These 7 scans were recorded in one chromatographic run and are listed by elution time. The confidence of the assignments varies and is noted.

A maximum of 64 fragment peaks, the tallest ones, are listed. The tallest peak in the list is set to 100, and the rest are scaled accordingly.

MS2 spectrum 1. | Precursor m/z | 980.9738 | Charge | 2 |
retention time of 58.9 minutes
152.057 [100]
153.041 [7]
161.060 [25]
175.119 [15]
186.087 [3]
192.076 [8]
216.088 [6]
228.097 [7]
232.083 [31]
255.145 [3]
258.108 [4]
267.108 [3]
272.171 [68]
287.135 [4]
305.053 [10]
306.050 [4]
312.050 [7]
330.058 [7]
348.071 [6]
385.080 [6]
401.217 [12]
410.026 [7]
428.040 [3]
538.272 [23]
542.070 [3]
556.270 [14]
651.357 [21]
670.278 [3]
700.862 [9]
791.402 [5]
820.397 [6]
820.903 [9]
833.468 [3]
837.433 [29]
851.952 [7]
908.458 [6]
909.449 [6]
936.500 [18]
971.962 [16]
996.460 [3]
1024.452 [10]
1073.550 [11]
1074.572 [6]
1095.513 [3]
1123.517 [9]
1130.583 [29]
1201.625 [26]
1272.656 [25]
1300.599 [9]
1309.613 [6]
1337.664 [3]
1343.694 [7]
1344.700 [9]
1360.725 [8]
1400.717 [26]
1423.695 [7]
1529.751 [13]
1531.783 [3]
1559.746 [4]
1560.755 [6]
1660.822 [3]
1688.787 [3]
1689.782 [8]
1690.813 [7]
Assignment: GSTGQEGAAAGHVWLHEPR isolated at M+1, 0.99
Peak annotations:
152.057 [100] (?)
153.041 [7] (?)
161.060 [25] (?)
175.119 [15] (y1+)
186.087 [3] (int. GQ)
192.076 [8] (?)
216.088 [6] (?)
228.097 [7] (b3-H2O+)
232.083 [31] (?)
255.145 [3] (y2-NH3+)
258.108 [4] (int. QE)
267.108 [3] (int. HE)
272.171 [68] (y2+)
287.135 [4] (int. TGQ)
305.053 [10] (?)
306.050 [4] (?)
312.050 [7] (?)
330.058 [7] (?)
348.071 [6] (?)
385.080 [6] (?)
401.217 [12] (y3+)
410.026 [7] (?)
428.040 [3] (?)
538.272 [23] (y4+)
542.070 [3] (?)
556.270 [14] (?)
651.357 [21] (y5+)
670.278 [3] (b8-H2O+)
700.862 [9] (y13++)
791.402 [5] (?)
820.397 [6] (y6-NH3+)
820.903 [9] (y15-NH3++)
833.468 [3] (?)
837.433 [29] (y6+)
851.952 [7] (?)
908.458 [6] (y17++)
909.449 [6] (?)
936.500 [18] (y7+)
971.962 [16] (prec-NH3++)
996.460 [3] (?)
1024.452 [10] (b12+)
1073.550 [11] (y8+)
1074.572 [6] (?)
1095.513 [3] (a13+)
1123.517 [9] (b13+)
1130.583 [29] (y9+)
1201.625 [26] (y10+)
1272.656 [25] (y11+)
1300.599 [9] (?)
1309.613 [6] (b14+)
1337.664 [3] (?)
1343.694 [7] (y12+)
1344.700 [9] (y12+ 13C)
1360.725 [8] (?)
1400.717 [26] (y13+)
1423.695 [7] (?)
1529.751 [13] (y14+)
1531.783 [3] (?)
1559.746 [4] (b16+)
1560.755 [6] (b16+ 13C)
1660.822 [3] (?)
1688.787 [3] (b17+)
1689.782 [8] (b17+ 13C)
1690.813 [7] (?)

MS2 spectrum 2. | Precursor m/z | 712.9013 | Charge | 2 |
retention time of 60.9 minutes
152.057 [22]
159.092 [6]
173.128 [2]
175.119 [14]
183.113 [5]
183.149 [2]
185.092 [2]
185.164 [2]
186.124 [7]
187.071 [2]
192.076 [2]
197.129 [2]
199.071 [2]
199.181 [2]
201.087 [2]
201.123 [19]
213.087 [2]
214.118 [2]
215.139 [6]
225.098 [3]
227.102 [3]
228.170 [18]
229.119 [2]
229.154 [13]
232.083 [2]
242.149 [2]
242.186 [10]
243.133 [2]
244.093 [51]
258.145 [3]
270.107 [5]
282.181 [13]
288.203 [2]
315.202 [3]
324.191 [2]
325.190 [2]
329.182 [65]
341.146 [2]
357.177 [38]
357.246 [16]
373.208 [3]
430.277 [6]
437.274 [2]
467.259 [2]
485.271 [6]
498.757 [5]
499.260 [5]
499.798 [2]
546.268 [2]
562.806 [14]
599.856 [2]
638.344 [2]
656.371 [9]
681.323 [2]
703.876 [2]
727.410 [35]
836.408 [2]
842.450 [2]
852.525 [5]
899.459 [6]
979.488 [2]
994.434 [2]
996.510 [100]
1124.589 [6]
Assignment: ISVKPGDAPELAAR isolated at M+1, 0.99
Peak annotations:
152.057 [22] (?)
159.092 [6] (?)
173.128 [2] (a2+)
175.119 [14] (y1+)
183.113 [5] (b2-H2O+)
183.149 [2] (?)
185.092 [2] (?)
185.164 [2] (?)
186.124 [7] (?)
187.071 [2] (int. DA)
192.076 [2] (?)
197.129 [2] (?)
199.071 [2] (?)
199.181 [2] (?)
201.087 [2] (?)
201.123 [19] (b2+)
213.087 [2] (?)
214.118 [2] (?)
215.139 [6] (int. EL-CO)
225.098 [3] (?)
227.102 [3] (int. PE)
228.170 [18] (int. VK)
229.119 [2] (?)
229.154 [13] (?)
232.083 [2] (?)
242.149 [2] (?)
242.186 [10] (?)
243.133 [2] (int. EL)
244.093 [51] (int. GDA)
258.145 [3] (?)
270.107 [5] (int. PGD)
282.181 [13] (b3-H2O+)
288.203 [2] (?)
315.202 [3] (int. SVK)
324.191 [2] (?)
325.190 [2] (?)
329.182 [65] (?)
341.146 [2] (int. PGDA)
357.177 [38] (?)
357.246 [16] (?)
373.208 [3] (?)
430.277 [6] (y4+)
437.274 [2] (?)
467.259 [2] (?)
485.271 [6] (?)
498.757 [5] (y10++)
499.260 [5] (y10++ 13C)
499.798 [2] (?)
546.268 [2] (?)
562.806 [14] (y11++)
599.856 [2] (?)
638.344 [2] (?)
656.371 [9] (y6+)
681.323 [2] (?)
703.876 [2] (?)
727.410 [35] (y7+)
836.408 [2] (?)
842.450 [2] (?)
852.525 [5] (?)
899.459 [6] (y9+)
979.488 [2] (y10-NH3+)
994.434 [2] (?)
996.510 [100] (y10+)
1124.589 [6] (?)

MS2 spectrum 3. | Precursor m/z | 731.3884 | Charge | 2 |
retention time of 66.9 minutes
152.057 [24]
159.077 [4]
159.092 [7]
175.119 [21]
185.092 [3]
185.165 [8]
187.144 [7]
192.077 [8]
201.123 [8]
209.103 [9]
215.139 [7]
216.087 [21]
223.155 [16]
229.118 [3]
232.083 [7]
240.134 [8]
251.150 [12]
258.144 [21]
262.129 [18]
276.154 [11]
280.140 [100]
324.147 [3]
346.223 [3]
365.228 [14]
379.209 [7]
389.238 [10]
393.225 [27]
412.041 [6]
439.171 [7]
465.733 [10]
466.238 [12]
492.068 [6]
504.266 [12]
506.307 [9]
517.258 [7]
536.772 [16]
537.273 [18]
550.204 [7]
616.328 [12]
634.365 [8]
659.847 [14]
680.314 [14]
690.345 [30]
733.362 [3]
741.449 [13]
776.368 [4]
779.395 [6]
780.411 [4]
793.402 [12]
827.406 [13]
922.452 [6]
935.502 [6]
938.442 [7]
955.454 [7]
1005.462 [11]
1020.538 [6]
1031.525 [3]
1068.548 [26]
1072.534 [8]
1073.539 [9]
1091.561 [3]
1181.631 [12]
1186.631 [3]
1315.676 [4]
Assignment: AAHILQHWDIEK isolated at M+1, 0.99
Peak annotations:
152.057 [24] (?)
159.077 [4] (?)
159.092 [7] (imm(W))
175.119 [21] (?)
185.092 [3] (?)
185.165 [8] (?)
187.144 [7] (?)
192.077 [8] (?)
201.123 [8] (int. DI-CO)
209.103 [9] (int. AH)
215.139 [7] (?)
216.087 [21] (?)
223.155 [16] (int. HI-CO)
229.118 [3] (int. DI)
232.083 [7] (?)
240.134 [8] (?)
251.150 [12] (int. HI)
258.144 [21] (y2-H2O+)
262.129 [18] (b3-H2O+)
276.154 [11] (y2+)
280.140 [100] (b3+)
324.147 [3] (int. HW)
346.223 [3] (?)
365.228 [14] (a4+)
379.209 [7] (int. LQH)
389.238 [10] (y3+)
393.225 [27] (b4+)
412.041 [6] (?)
439.171 [7] (int. HWD)
465.733 [10] (?)
466.238 [12] (?)
492.068 [6] (?)
504.266 [12] (y4+)
506.307 [9] (b5+)
517.258 [7] (?)
536.772 [16] (b9++)
537.273 [18] (b9++ 13C)
550.204 [7] (?)
616.328 [12] (?)
634.365 [8] (b6+)
659.847 [14] (y10++)
680.314 [14] (?)
690.345 [30] (y5+)
733.362 [3] (?)
741.449 [13] (?)
776.368 [4] (?)
779.395 [6] (?)
780.411 [4] (?)
793.402 [12] (?)
827.406 [13] (y6+)
922.452 [6] (?)
935.502 [6] (?)
938.442 [7] (y7-NH3+)
955.454 [7] (y7+)
1005.462 [11] (?)
1020.538 [6] (?)
1031.525 [3] (?)
1068.548 [26] (y8+)
1072.534 [8] (b9+)
1073.539 [9] (b9+ 13C)
1091.561 [3] (?)
1181.631 [12] (y9+)
1186.631 [3] (?)
1315.676 [4] (?)

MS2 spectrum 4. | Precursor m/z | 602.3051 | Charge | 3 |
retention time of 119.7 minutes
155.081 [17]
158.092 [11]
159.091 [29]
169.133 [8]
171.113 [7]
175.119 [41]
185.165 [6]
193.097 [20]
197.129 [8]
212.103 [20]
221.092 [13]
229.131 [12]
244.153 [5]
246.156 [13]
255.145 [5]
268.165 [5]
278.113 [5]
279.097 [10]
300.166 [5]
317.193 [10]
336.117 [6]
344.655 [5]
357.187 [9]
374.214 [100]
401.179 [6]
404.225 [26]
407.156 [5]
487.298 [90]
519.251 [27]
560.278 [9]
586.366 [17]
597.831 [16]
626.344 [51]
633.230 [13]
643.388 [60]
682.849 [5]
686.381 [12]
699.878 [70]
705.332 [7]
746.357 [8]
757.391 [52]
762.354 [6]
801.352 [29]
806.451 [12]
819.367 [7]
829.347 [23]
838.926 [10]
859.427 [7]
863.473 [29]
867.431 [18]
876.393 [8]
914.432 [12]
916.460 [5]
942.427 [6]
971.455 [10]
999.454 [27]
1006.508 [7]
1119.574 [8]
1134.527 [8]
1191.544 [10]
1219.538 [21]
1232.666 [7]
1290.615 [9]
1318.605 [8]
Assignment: no reliable match

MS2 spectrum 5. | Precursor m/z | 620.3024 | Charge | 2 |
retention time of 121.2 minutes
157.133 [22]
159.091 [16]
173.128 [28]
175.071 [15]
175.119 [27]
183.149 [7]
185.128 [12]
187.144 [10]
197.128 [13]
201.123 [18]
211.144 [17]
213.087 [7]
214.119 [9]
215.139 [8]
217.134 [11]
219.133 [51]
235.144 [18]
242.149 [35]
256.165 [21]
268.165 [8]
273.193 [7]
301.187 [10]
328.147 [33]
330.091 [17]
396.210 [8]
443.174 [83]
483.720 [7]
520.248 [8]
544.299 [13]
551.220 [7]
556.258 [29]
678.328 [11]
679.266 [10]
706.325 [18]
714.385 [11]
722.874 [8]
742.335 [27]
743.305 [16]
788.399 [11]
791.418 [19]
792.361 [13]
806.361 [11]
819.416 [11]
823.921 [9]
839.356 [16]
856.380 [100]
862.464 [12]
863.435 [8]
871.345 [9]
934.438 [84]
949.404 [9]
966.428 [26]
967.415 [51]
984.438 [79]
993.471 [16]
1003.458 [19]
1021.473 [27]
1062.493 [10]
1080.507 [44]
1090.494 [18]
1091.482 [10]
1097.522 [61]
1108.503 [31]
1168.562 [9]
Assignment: AALQNWIDSSI with a sodium ion in place of a proton (+21.982 Da); the site is not settled, 0.90
Peak annotations:
157.133 [22] (int. AL-CO)
159.091 [16] (imm(W))
173.128 [28] (?)
175.071 [15] (int. SS)
175.119 [27] (?)
183.149 [7] (?)
185.128 [12] (int. AL)
187.144 [10] (?)
197.128 [13] (?)
201.123 [18] (y2-H2O+)
211.144 [17] (?)
213.087 [7] (?)
214.119 [9] (?)
215.139 [8] (?)
217.134 [11] (?)
219.133 [51] (y2+)
235.144 [18] (?)
242.149 [35] (int. LQ)
256.165 [21] (b3+)
268.165 [8] (?)
273.193 [7] (?)
301.187 [10] (?)
328.147 [33] (?)
330.091 [17] (?)
396.210 [8] (?)
443.174 [83] (y4+)
483.720 [7] (?)
520.248 [8] (?)
544.299 [13] (?)
551.220 [7] (int. NWID(+21.98))
556.258 [29] (y5+)
678.328 [11] (?)
679.266 [10] (?)
706.325 [18] (?)
714.385 [11] (?)
722.874 [8] (?)
742.335 [27] (y6+)
743.305 [16] (?)
788.399 [11] (?)
791.418 [19] (?)
792.361 [13] (?)
806.361 [11] (?)
819.416 [11] (?)
823.921 [9] (?)
839.356 [16] (y7-NH3+)
856.380 [100] (y7+)
862.464 [12] (?)
863.435 [8] (?)
871.345 [9] (?)
934.438 [84] (b8+)
949.404 [9] (?)
966.428 [26] (y8-H2O+)
967.415 [51] (y8-NH3+)
984.438 [79] (y8+)
993.471 [16] (a9+)
1003.458 [19] (b9-H2O+)
1021.473 [27] (b9+)
1062.493 [10] (?)
1080.507 [44] (a10+)
1090.494 [18] (b10-H2O+)
1091.482 [10] (b10-NH3+)
1097.522 [61] (y9+)
1108.503 [31] (b10+)
1168.562 [9] (y10+)

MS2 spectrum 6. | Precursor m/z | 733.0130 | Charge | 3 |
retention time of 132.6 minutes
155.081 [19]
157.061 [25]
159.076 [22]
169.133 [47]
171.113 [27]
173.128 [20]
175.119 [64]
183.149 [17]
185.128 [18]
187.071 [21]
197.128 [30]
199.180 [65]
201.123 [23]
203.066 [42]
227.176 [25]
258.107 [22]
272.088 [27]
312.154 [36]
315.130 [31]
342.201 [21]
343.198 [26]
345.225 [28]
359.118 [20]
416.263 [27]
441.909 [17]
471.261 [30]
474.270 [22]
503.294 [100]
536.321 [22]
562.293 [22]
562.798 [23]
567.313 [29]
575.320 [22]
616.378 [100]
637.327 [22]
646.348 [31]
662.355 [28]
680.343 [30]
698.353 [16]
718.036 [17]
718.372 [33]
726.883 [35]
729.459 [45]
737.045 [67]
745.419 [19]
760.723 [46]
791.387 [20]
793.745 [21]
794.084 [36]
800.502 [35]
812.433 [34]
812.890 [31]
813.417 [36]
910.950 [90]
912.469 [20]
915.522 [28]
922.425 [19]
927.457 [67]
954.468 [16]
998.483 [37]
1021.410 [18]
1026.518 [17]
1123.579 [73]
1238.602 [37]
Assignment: SDSSPVTEADEAADALISAGLR plus a sodium ion in place of a proton (+21.982 Da), site not determined, 0.90
Peak annotations:
155.081 [19] (?)
157.061 [25] (?)
159.076 [22] (?)
169.133 [47] (?)
171.113 [27] (?)
173.128 [20] (?)
175.119 [64] (y1+)
183.149 [17] (?)
185.128 [18] (?)
187.071 [21] (?)
197.128 [30] (?)
199.180 [65] (?)
201.123 [23] (?)
203.066 [42] (b2+)
227.176 [25] (?)
258.107 [22] (int. AAD)
272.088 [27] (b3-H2O+)
312.154 [36] (?)
315.130 [31] (?)
342.201 [21] (?)
343.198 [26] (?)
345.225 [28] (y3+)
359.118 [20] (b4-H2O+)
416.263 [27] (y4+)
441.909 [17] (?)
471.261 [30] (?)
474.270 [22] (?)
503.294 [100] (y5+)
536.321 [22] (?)
562.293 [22] (?)
562.798 [23] (?)
567.313 [29] (?)
575.320 [22] (?)
616.378 [100] (y6+)
637.327 [22] (?)
646.348 [31] (?)
662.355 [28] (?)
680.343 [30] (?)
698.353 [16] (?)
718.036 [17] (?)
718.372 [33] (?)
726.883 [35] (?)
729.459 [45] (y7+)
737.045 [67] (?)
745.419 [19] (?)
760.723 [46] (?)
791.387 [20] (?)
793.745 [21] (?)
794.084 [36] (?)
800.502 [35] (y8+)
812.433 [34] (?)
812.890 [31] (y16++)
813.417 [36] (?)
910.950 [90] (y18++)
912.469 [20] (?)
915.522 [28] (y9+)
922.425 [19] (?)
927.457 [67] (?)
954.468 [16] (y19++)
998.483 [37] (?)
1021.410 [18] (?)
1026.518 [17] (?)
1123.579 [73] (?)
1238.602 [37] (?)

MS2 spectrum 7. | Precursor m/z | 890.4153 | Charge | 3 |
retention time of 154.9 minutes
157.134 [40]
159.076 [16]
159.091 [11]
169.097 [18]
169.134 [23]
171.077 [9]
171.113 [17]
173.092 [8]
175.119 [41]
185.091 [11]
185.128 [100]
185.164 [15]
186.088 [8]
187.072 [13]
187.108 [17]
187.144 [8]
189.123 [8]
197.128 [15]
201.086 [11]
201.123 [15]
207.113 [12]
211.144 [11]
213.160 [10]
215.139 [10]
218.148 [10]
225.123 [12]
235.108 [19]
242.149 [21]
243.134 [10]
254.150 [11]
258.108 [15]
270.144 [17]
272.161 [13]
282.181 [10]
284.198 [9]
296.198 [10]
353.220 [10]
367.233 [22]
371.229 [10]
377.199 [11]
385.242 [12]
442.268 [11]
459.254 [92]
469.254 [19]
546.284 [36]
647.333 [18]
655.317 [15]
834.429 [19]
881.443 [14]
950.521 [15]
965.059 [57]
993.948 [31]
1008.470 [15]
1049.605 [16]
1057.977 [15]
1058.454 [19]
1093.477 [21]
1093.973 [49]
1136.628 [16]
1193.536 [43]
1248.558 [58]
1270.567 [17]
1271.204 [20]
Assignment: IAVSLAEGTQMNAIGGADDWTSPGGTK plus a sodium ion in place of a proton (+21.982 Da), site not determined, 0.40; alternatively anything else, 0.60
Peak annotations:
157.134 [40] (a2+)
159.076 [16] (?)
159.091 [11] (imm(W))
169.097 [18] (?)
169.134 [23] (?)
171.077 [9] (?)
171.113 [17] (?)
173.092 [8] (y4-NH3++)
175.119 [41] (?)
185.091 [11] (?)
185.128 [100] (b2+)
185.164 [15] (?)
186.088 [8] (int. GGA)
187.072 [13] (?)
187.108 [17] (?)
187.144 [8] (?)
189.123 [8] (?)
197.128 [15] (?)
201.086 [11] (?)
201.123 [15] (?)
207.113 [12] (?)
211.144 [11] (?)
213.160 [10] (?)
215.139 [10] (?)
218.148 [10] (?)
225.123 [12] (?)
235.108 [19] (?)
242.149 [21] (int. AIG)
243.134 [10] (?)
254.150 [11] (int. SLA-H2O)
258.108 [15] (?)
270.144 [17] (?)
272.161 [13] (int. SLA)
282.181 [10] (?)
284.198 [9] (b3+)
296.198 [10] (?)
353.220 [10] (b4-H2O+)
367.233 [22] (?)
371.229 [10] (b4+)
377.199 [11] (?)
385.242 [12] (?)
442.268 [11] (?)
459.254 [92] (y5+)
469.254 [19] (?)
546.284 [36] (y6+)
647.333 [18] (y7+)
655.317 [15] (?)
834.429 [19] (?)
881.443 [14] (?)
950.521 [15] (?)
965.059 [57] (?)
993.948 [31] (?)
1008.470 [15] (?)
1049.605 [16] (?)
1057.977 [15] (y21++)
1058.454 [19] (?)
1093.477 [21] (y22++)
1093.973 [49] (y22++ 13C)
1136.628 [16] (?)
1193.536 [43] (y24++)
1248.558 [58] (y13+)
1270.567 [17] (?)
1271.204 [20] (?)

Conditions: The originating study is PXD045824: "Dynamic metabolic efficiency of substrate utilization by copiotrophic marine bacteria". Species listed for the study: Alteromonas macleodii and Ruegeria pomeroyi DSS-3. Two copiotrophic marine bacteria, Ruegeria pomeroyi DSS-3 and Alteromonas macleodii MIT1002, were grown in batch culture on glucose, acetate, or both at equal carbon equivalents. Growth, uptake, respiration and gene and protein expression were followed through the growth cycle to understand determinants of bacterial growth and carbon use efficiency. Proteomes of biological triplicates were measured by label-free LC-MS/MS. Conditions of this sample: strain: DSS-3; material: cells; medium: glucose + acetate. Enzyme used for proteolysis: trypsin. The peptides were measured on Orbitrap Fusion.